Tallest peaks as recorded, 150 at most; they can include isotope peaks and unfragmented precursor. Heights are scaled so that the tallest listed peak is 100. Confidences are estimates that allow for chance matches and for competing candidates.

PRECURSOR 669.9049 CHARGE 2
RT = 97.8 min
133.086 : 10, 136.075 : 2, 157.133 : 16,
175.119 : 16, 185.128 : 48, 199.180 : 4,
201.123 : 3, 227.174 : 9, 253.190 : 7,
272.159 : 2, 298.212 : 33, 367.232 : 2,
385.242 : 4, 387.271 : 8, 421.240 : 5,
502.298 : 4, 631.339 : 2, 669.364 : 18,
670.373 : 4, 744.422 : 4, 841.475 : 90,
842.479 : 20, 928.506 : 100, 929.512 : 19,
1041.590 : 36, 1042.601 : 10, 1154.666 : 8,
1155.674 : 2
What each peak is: 157.13 -> a2 | 175.12 -> y1 | 185.13 -> b2 | 199.18 -> int LL-CO | 201.12 -> int LS | 227.17 -> int LL | 298.21 -> b3 | 385.24 -> int ALLS | 387.27 -> y3 | 421.24 -> y7²⁺ | 502.30 -> y4 | 631.34 -> y5 | 744.42 -> y6 | 841.48 -> y7 | 842.48 -> y7 iso1 | 928.51 -> y8 | 929.51 -> y8 iso1 | 1041.59 -> y9 | 1042.60 -> y9 iso1 | 1154.67 -> y10 | 1155.67 -> y10 iso1
Best candidate: LALLSPLEDVLR (near certain, 99%)
Molecular formula: C61H107N15O18

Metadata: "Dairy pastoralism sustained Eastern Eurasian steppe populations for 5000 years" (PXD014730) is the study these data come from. Sample details: organism: Homo sapiens (ancient); material: dental calculus; extract: demineralized, SP3 protein extraction. Proteolysis was carried out with trypsin. Acquisition instrument: Q Exactive.